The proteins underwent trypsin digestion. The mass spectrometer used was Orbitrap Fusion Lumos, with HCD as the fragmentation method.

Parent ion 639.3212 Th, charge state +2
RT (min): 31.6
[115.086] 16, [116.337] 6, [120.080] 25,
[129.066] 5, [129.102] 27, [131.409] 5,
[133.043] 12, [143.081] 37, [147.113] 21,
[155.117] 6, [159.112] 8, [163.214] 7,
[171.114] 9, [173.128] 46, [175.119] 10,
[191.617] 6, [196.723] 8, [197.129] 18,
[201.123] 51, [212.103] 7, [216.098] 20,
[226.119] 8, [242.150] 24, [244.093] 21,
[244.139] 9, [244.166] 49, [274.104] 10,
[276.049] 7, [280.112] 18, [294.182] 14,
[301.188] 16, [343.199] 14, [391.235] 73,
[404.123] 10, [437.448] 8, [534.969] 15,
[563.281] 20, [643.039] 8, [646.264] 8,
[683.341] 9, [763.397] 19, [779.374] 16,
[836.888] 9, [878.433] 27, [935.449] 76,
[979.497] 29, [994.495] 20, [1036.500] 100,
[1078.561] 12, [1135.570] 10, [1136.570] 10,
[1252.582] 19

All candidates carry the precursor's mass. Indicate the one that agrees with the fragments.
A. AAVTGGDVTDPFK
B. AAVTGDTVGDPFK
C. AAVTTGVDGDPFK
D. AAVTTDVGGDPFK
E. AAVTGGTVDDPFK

Choose B, AAVTGDTVGDPFK. The number of matched b and y ions is 10 for A, 12 for B, 10 for C, 10 for D and 10 for E.

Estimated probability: 99%
Interpreted peaks:
115.086: a2
120.080: imm(F)
129.102: y1-18
143.081: b2
147.113: y1
171.114: internal AV
173.128: internal VT-28
201.123: internal VT
242.150: b3
274.104: internal TGD
294.182: y2
343.199: b4
391.235: y3
563.281: y5
763.397: y7
878.433: y8
935.449: y9
1036.500: y10
1135.570: y11
1136.570: y11 iso1